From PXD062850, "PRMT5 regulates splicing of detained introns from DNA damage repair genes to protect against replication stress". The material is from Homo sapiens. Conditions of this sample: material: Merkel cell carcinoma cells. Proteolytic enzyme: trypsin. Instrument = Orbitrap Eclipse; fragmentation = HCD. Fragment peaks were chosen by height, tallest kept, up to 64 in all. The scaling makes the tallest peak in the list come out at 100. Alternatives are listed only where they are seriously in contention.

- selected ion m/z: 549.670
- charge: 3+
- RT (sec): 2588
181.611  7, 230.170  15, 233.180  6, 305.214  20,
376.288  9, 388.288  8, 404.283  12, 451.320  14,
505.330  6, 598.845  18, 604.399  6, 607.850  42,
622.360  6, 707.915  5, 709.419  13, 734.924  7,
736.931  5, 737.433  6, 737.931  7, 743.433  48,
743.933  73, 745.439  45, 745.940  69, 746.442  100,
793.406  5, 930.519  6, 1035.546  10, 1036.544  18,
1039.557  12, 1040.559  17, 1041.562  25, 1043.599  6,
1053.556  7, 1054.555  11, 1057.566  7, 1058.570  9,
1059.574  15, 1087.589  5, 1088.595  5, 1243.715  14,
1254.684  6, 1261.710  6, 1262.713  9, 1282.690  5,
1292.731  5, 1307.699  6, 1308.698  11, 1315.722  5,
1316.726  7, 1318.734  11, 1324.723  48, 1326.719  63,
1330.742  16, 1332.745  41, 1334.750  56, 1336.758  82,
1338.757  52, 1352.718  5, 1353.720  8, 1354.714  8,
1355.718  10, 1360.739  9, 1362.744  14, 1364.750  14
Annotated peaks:
451.320,y1 +K[TMTpro]
930.519,y5
1043.599,y6 +L
1243.715,y8 +TV
622.360,y8²⁺
404.283,b1 +[TMTpro]-V
505.330,b2 +T
604.399,b3 +V
376.288,a1
305.214,intact tag
Likeliest peptide: [TMTpro]-VTVLTLQDK[TMTpro] with a sodium ion in place of a proton (+21.982 Da) (unlocalised) (25%)
Measured neutral mass: 1645.988 Da